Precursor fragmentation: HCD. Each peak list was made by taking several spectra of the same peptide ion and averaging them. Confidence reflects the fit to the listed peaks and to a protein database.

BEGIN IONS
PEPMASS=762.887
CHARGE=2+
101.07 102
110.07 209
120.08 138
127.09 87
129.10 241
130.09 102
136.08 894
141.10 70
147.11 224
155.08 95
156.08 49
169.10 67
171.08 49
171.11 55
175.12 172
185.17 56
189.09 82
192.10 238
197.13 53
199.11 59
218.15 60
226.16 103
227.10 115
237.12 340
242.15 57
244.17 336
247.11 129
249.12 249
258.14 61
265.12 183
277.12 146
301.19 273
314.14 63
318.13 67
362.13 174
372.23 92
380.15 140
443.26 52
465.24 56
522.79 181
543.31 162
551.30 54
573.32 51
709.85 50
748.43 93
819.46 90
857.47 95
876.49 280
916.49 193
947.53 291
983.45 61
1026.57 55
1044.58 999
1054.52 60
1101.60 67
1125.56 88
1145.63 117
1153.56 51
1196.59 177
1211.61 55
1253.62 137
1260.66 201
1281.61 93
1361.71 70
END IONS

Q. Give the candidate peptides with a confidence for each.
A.
1. YTDTPAGAALVAAGPK with a sodium ion in place of a proton (+21.982 Da) (unlocalised): 99%

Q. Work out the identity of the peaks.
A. y1 +K-[Cation:Na] = 169.10, y5 = 465.24, y10 = 876.49, y11 +A = 947.53, y12 +P = 1044.58, y12²⁺ = 522.79, y13 +T = 1145.63, y13²⁺ = 573.32, y14 +D = 1260.66, y15 +T = 1361.71, b2 +YT = 265.12, b3 +D = 380.15, y2-NH3 = 249.12, b2-H2O = 247.11, b3-H2O = 362.13, a2 = 237.12, int GP-CO = 127.09, int GP = 155.08, int VA = 171.11, int TP = 199.11, int VAA = 242.15, int DTP = 314.14, int TDT = 318.13, immonium Y = 136.08